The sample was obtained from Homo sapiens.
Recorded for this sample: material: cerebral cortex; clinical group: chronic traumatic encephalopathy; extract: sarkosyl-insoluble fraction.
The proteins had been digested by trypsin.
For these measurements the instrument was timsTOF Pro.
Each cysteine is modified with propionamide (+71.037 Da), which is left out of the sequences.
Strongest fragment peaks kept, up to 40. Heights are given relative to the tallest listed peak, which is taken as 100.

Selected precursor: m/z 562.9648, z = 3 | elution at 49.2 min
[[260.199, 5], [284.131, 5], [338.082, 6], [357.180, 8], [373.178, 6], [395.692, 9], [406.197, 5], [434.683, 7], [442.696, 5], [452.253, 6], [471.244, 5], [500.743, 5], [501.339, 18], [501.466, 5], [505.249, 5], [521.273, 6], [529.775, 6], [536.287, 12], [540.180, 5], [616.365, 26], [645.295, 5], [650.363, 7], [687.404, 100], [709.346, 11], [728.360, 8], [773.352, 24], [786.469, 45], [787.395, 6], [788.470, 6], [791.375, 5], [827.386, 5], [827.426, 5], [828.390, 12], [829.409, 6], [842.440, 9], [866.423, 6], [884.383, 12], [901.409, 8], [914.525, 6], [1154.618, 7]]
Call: (+27.99)-LMDKEQQVADLQLK - 70%
Precursor neutral mass: 1685.873 Da
Annotation:
[[260.199, 5] y2, [284.131, 5] n/a, [338.082, 6] n/a, [357.180, 8] int DLQ, [373.178, 6] n/a, [395.692, 9] n/a, [406.197, 5] n/a, [434.683, 7] n/a, [442.696, 5] b7-NH3²⁺, [452.253, 6] n/a, [471.244, 5] n/a, [500.743, 5] b8²⁺, [501.339, 18] y4, [501.466, 5] n/a, [505.249, 5] n/a, [521.273, 6] n/a, [529.775, 6] n/a, [536.287, 12] n/a, [540.180, 5] n/a, [616.365, 26] y5, [645.295, 5] b5, [650.363, 7] y11²⁺, [687.404, 100] y6, [709.346, 11] n/a, [728.360, 8] n/a, [773.352, 24] b6, [786.469, 45] y7, [787.395, 6] n/a, [788.470, 6] n/a, [791.375, 5] n/a, [827.386, 5] n/a, [827.426, 5] n/a, [828.390, 12] n/a, [829.409, 6] n/a, [842.440, 9] n/a, [866.423, 6] n/a, [884.383, 12] b7-NH3, [901.409, 8] b7, [914.525, 6] y8, [1154.618, 7] y10-NH3]